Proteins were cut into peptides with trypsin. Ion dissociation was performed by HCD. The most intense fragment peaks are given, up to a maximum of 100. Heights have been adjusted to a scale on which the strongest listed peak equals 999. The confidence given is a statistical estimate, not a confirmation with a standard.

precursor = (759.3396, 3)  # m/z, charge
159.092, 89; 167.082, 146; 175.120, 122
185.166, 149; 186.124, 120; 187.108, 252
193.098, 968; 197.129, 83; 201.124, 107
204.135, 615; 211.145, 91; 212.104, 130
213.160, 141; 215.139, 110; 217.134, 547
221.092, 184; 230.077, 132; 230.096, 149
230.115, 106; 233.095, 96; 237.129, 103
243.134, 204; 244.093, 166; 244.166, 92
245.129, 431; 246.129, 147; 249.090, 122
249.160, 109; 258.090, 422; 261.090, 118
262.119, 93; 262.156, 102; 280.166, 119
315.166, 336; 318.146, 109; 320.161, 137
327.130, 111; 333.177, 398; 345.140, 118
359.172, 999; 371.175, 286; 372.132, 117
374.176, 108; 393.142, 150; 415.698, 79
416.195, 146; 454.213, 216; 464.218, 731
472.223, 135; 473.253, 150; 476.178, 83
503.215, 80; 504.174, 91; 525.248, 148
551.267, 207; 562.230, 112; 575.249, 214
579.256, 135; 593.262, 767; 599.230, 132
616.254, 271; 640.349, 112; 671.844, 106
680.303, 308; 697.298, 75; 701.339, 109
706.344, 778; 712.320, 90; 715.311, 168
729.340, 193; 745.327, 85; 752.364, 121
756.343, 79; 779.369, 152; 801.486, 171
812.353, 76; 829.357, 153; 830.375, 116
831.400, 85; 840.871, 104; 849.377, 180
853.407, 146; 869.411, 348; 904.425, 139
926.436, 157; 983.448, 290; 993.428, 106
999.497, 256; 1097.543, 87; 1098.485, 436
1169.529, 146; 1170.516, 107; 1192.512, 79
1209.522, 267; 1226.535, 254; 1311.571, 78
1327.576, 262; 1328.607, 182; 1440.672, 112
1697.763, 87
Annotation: 359.172 [internal PFN] | 193.098 [a2+] | 706.344 [y6+] | 593.262 [y5+] | 464.218 [y4+] | 204.135 [y2+] | 217.134 [internal PF-CO] | 1098.485 [y9+] | 245.129 [internal PF] | 258.090 [internal PC[Carbamidomethyl]] | 333.177 [y3+] | 869.411 [y7+] | 315.166 [y3-H2O+] | 983.448 [y8+] | 371.175 [internal PC[Carbamidomethyl]L] | 616.254 [internal PFNPC[Carbamidomethyl]] | 1209.522 [y10-NH3+] | 1327.576 [y11+] | 1226.535 [y10+] | 187.108 [y2-NH3+] | 575.249 [y5-H2O+] | 243.134 [internal LE] | 729.340 [internal PFNPC[Carbamidomethyl]L] | 221.092 [b2+] | 849.377 [y14++] | 715.311 [internal PC[Carbamidomethyl]LTQD] | 244.093 [internal QD] | 393.142 [internal DNY] | 230.096 [internal PC[Carbamidomethyl]-CO] | 579.256 [b5+] | 472.223 [internal PC[Carbamidomethyl]LT] | 230.077 [internal DN] | 212.104 [internal NP] | 186.124 [y2-H2O+] | 261.090 [internal EM] | 345.140 [internal TQD] | 372.132 [internal NPC[Carbamidomethyl]] | 562.230 [b5-NH3+] | 1440.672 [y12+] | 327.130 [internal TQD-H2O] | 215.139 [internal LT] | 318.146 [b3+] | 374.176 [internal LEM] | 230.115 [internal TQ] | 840.871 [y14-NH3++] | 233.095 [internal EM-CO] | 262.119 [internal FN] | 712.320 [y12-NH3++] | 1697.763 [y14+] | 197.129 [internal LT-H2O] | 503.215 [internal LEME]
First choice: GYPFNPC[Carbamidomethyl]LTQDNYLEMEGK, high
Calculated monoisotopic mass: 2274.9926 Da
Mass error: +1.9 ppm
Share of listed intensity explained: 69%
Precursor neutral mass: 2274.997 Da